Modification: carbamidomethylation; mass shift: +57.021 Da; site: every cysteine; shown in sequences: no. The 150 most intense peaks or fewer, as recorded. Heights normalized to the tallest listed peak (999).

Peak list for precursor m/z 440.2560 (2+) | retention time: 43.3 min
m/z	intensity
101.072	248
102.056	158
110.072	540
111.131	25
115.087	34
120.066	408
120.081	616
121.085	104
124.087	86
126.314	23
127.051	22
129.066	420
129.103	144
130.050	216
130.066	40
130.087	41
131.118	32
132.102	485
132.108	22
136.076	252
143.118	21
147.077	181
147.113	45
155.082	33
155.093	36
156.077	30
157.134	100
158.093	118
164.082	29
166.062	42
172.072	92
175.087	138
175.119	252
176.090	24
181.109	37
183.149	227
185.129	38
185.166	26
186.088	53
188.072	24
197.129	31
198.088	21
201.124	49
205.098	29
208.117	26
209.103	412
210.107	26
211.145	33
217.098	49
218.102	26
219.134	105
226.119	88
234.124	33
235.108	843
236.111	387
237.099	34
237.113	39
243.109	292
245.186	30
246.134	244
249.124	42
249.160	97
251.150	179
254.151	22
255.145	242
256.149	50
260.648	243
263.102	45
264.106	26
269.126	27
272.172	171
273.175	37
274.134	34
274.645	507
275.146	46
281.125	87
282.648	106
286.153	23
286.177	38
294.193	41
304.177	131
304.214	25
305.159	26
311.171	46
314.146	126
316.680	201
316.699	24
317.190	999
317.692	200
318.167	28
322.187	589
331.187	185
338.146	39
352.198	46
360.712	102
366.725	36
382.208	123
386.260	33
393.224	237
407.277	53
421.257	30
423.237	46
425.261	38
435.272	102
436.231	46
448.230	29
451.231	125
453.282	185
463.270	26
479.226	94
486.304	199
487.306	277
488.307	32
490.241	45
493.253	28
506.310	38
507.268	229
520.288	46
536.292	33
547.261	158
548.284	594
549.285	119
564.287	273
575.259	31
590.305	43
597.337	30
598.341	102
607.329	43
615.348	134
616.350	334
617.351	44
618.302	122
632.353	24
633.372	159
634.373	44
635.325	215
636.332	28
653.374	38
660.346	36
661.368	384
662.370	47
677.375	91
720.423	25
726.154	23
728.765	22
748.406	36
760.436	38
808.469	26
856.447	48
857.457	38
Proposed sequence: AGNAIHAIL
Posterior probability: 99%
Modified residues: none | Chemical formula: C39H66N12O11 | Calculated monoisotopic mass: 878.4974 Da | Error: +0.1 ppm | Explained intensity: 19% | Bonds covered: 8 of 8 | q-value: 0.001 | Protein match: Carnitine O-palmitoyltransferase 1, liver isoform (CPT1A, P50416) | Taxon: Homo sapiens | Observed mass: 878.497 Da | Cleavage: one end was not made by the enzyme | Stretches of unproven order: none
Assigned peaks: 101.072 a2, 110.072 immonium H, 129.066 b2, 132.102 y1, 243.109 b3, 245.186 y2, 274.134 b6-17(2+), 282.648 b6(2+), 286.153 a4, 314.146 b4, 318.167 b7(2+), 435.272 y4-18, 453.282 y4, 536.292 a6, 547.261 b6-17, 564.287 b6, 607.329 a7, 618.302 b7-17, 635.325 b7, 636.332 b7 13C, 748.406 b8, 808.469 y8

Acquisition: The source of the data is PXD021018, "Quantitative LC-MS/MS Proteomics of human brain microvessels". Source species: Homo sapiens. Sample details: material: brain microvessels; extract: tryptic peptides (FASP). Protease for the digest: trypsin. Fragmentation: HCD; instrument: Q Exactive HF.